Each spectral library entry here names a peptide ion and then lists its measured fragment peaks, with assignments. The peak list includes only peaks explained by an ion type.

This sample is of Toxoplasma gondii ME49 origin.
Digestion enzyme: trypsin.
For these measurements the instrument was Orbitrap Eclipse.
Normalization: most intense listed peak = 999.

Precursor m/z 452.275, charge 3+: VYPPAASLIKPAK
129.102 258 y_1-H2O
130.086 76 y_1-NH3
136.075 999 imm(Y)
141.102 155 int PA-CO
147.113 142 y_1
169.097 226 int PA
218.150 92 y_2
235.144 724 a_2
240.134 119 int PAA
242.186 40 int IK
263.139 113 b_2
266.150 56 int PPA
297.192 102 y_3-H2O
315.203 526 y_3
327.166 71 int PAAS
332.547 49 y_10³⁺
337.187 112 int PPAA
343.197 45 int AASL
364.897 220 y_11³⁺
385.245 42 int ASLI
424.218 114 int PPAAS
425.284 59 y_4-H2O
440.250 125 int PAASL
443.298 172 y_4
449.792 40 y_9²⁺
489.312 68 y_10-H2O²⁺
498.316 550 y_10²⁺
537.302 172 int PPAASL
537.836 94 y_11-H2O²⁺
546.842 630 y_11²⁺
553.334 73 int PAASLI
556.381 109 y_5
669.465 44 y_6
756.495 149 y_7
827.530 296 y_8
898.568 271 y_9
995.618 248 y_10
Conf.: confident, 99%